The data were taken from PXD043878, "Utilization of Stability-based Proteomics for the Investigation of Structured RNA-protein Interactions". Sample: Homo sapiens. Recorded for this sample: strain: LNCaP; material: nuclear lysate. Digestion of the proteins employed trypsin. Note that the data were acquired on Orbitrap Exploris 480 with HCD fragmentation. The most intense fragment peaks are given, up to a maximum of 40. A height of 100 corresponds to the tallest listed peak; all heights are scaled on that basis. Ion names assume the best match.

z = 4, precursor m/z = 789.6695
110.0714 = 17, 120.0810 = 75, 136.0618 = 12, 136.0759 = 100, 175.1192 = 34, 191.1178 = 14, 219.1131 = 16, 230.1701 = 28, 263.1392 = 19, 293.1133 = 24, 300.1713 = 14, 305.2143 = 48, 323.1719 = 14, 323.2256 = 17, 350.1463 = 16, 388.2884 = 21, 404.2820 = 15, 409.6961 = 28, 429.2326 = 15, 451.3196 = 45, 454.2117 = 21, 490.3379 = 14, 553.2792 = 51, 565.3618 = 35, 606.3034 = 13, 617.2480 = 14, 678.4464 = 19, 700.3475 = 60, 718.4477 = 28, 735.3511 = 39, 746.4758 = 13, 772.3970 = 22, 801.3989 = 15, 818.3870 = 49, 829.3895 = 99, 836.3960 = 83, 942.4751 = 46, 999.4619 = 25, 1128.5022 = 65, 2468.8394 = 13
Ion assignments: {"y1": 451.3196, "y2": 565.3618, "y3": 678.4464, "b1": 454.2117, "b2": 553.2792, "b3": 700.3475, "b4": 829.3895, "b5": 942.4751, "a4": 801.3989, "int PHD": 350.1463, "immonium H": 110.0714, "immonium F": 120.0810, "cleaved tag": 305.2143}
Putative peptide: [TMTpro]-C[Methylthio]VFELPAENDK[TMTpro]PHDVEINK[TMTpro]
Estimated probability: 90%
Mods: a TMTpro tag on the N-terminus, methylthio (MMTS) blocking on C1, a TMTpro tag on K11 and a TMTpro tag on K19
Theoretical neutral mass: 3154.6613 Da
Intensity explained: 42%
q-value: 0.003